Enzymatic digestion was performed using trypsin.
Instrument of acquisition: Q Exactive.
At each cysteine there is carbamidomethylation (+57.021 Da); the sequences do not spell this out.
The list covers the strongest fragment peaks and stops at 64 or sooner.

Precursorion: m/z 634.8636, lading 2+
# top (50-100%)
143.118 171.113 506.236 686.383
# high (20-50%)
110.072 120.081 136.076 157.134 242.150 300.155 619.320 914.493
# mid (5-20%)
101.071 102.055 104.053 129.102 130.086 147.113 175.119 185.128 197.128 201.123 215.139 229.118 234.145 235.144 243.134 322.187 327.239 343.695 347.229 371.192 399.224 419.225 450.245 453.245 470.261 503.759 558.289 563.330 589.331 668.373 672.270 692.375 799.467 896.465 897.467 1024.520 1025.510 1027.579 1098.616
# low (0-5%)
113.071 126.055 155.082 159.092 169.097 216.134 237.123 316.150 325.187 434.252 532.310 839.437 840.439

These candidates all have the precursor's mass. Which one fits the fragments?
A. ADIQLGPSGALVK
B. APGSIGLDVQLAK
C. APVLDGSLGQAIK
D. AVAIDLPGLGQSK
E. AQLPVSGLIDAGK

Pick D, AVAIDLPGLGQSK. Count of matched b and y ions: 3 for A, 2 for B, 2 for C, 14 for D and 1 for E.

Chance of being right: 99%
Fragment matches: 101.071: immonium Q, 129.102: y1-H2O, 130.086: y1-NH3, 143.118: a2, 147.113: y1, 155.082: internal-PG, 157.134: internal-AI-CO, 171.113: b2, 185.128: internal-AI, 201.123: internal-ID-CO, 216.134: y2-H2O, 229.118: internal-ID, 234.145: y2, 242.150: b3, 300.155: internal-AID, 325.187: internal-PGLG, 343.695: y7++, 399.224: internal-VAID, 419.225: y4, 453.245: internal-PGLGQ, 470.261: b5, 532.310: y5, 589.331: y6, 668.373: y7-H2O, 686.383: y7, 799.467: y8, 897.467: y9-NH3, 914.493: y9, 1027.579: y10, 1098.616: y11
Another precursor seems to contribute: LEQGFELQFR [z=2] - 175.119: y1, 243.134: b2, 322.187: y2, 371.192: b3, 450.245: y3, 563.330: y4, 692.375: y5, 839.437: y6, 896.465: y7, 1024.520: y8